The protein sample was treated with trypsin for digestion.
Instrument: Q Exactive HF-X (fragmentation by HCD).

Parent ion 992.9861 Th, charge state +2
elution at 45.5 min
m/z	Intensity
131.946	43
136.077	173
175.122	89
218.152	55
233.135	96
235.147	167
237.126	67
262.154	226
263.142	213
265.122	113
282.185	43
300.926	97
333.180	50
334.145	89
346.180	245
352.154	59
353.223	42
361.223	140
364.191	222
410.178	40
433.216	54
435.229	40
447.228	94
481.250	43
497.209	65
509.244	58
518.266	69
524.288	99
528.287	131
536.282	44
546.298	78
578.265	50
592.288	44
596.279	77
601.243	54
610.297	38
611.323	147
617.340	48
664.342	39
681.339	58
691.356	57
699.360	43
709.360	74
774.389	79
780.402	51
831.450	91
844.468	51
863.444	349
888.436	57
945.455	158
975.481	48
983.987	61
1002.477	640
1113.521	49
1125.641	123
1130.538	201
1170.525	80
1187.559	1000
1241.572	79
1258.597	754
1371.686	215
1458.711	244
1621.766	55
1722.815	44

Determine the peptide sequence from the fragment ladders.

In neutral form, the 2+ precursor at m/z 992.9861 has a mass of 1983.958 Da.

y ladder (C-terminus first), start = water + proton (19.018):
y1 175.122: +156.104 = R
y2 262.154: +87.032 = S
y3 361.223: +99.069 = V
y4 524.288: +163.065 = Y
y5 611.323: +87.035 = S
y6 774.389: +163.066 = Y
y7 888.436: +114.047 = N
y8 945.455: +57.019 = G
y9 1002.477: +57.022 = G
y10 1130.538: +128.061 = Q
y11 1187.559: +57.021 = G
y12 1258.597: +71.038 = A
y13 1371.686: +113.089 = L/I
y14 1458.711: +87.025 = S
y15 1621.766: +163.055 = Y
y16 1722.815: +101.049 = T
From the last y ion to the whole peptide (MH+): 262.15 = maybe V + Y; order not shown

b series, N-terminal end first, starting from the mass of a proton (1.007):
b2 263.142: +262.135 = maybe V + Y; order not shown
b3 364.191: +101.049 = T

Combined: [262.135]TYSLAGQGGNYSYVSR. These steps give only the mass of each gap. Leu and Ile weigh the same, so both are written L.

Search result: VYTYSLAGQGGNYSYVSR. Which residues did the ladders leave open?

262.135 = VY (calculated 262.132)
The whole peptide comes to 1983.933 Da, against 1983.958 measured.

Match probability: 0.99
Marked peaks:
- 136.077: Imm-Y
- 175.122: y1
- 235.147: a2
- 237.126: internal YT-CO
- 262.154: y2
- 263.142: b2
- 265.122: internal YT
- 334.145: internal TYS-H2O
- 346.180: b3-H2O
- 352.154: internal TYS
- 361.223: y3
- 364.191: b3
- 435.229: internal YSLA
- 509.244: b4-H2O
- 524.288: y4
- 596.279: b5-H2O
- 611.323: y5
- 709.360: b6-H2O
- 774.389: y6
- 780.402: b7-H2O
- 888.436: y7
- 945.455: y8
- 983.987: p-H2O^2+
- 1002.477: y9
- 1113.521: y10-NH3
- 1130.538: y10
- 1170.525: y11-NH3
- 1187.559: y11
- 1241.572: y12-NH3
- 1258.597: y12
- 1371.686: y13
- 1458.711: y14
- 1621.766: y15
- 1722.815: y16